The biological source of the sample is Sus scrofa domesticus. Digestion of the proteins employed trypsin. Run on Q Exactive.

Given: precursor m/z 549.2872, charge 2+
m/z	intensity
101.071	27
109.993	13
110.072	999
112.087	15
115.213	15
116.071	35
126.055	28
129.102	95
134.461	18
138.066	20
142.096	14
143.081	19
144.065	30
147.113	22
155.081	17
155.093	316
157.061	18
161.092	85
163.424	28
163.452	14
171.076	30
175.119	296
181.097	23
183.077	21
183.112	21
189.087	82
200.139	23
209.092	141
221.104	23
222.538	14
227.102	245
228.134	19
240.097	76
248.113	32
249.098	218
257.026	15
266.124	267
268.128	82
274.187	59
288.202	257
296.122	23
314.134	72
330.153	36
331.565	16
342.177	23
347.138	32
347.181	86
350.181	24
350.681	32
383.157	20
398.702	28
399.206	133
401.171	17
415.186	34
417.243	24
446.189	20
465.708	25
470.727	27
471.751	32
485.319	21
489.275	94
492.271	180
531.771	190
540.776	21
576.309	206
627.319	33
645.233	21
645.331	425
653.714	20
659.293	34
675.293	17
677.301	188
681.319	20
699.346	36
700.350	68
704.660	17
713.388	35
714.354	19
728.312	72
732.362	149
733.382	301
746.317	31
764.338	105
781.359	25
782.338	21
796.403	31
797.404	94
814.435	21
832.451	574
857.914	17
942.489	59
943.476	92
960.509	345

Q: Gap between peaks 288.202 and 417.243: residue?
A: Taking the difference yields 129.041, in agreement with glutamate (E), residue mass 129.043.

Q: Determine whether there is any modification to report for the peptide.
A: No, there is none to report.

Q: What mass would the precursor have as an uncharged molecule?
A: Subtract 1.00728 from the m/z and multiply the result by 2: 1096.560 Da.

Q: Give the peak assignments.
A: 175.119 = y1, 288.202 = y2, 417.243 = y3, 733.382 = y6, 832.451 = y7, 960.509 = y8, 266.124 = b2, 814.435 = y7-H2O, 943.476 = y8-NH3, 471.751 = y8-H2O++, 248.113 = b2-H2O, 249.098 = b2-NH3, 347.181 = b3-H2O, 540.776 = precursor-NH3++, 161.092 = int ST-CO, 171.076 = int ST-H2O, 189.087 = int ST, 200.139 = int QV-CO, 228.134 = int QV, 446.189 = int STQE, 101.071 = imm(Q), 110.072 = imm(H), 112.087 = imm(R-NH3)

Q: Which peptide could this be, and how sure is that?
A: {"HQVSTQEIR": 0.99}

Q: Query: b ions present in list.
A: b2.

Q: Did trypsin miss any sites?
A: No missed sites.